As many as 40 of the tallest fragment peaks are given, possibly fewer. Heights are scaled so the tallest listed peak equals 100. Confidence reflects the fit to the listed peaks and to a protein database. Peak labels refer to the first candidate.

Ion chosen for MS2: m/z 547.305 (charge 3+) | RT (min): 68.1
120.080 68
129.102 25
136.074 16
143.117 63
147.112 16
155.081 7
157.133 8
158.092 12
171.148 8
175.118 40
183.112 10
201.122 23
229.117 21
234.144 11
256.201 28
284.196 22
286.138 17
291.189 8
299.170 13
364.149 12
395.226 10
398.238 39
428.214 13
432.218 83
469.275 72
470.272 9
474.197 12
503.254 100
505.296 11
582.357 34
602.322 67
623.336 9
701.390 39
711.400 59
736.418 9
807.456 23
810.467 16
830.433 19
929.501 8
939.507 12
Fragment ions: 175.118 (y_1 +R), 432.218 (y_4 +GAE), 503.254 (y_5 +A), 602.322 (y_6 +V), 701.390 (y_7 +V), 830.433 (y_8 +E), 929.501 (y_9 +V), 284.196 (b_2 +(+57.02)-IL), 398.238 (b_3 +N), 469.275 (b_4 +A), 582.357 (b_5 +L), 711.400 (b_6 +E), 810.467 (b_7 +V), 939.507 (b_8 +E), 158.092 (y_1-17), 143.117 (a_1), 256.201 (a_2), 201.122 (int(EV-28)), 229.117 (int(EV)), 299.170 (int(LNA)), 428.214 (int(NALE))
Suggested sequence: (+57.02)-ILNALEVEVVAGAER
Confidence: leaning, 75%
Neutral mass: 1638.893 Da

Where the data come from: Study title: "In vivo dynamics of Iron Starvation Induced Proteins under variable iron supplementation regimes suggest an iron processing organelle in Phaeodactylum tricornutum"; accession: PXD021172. Taxon: Phaeodactylum tricornutum. The protein sample was treated with trypsin for digestion. Spectra were acquired on Q Exactive Plus.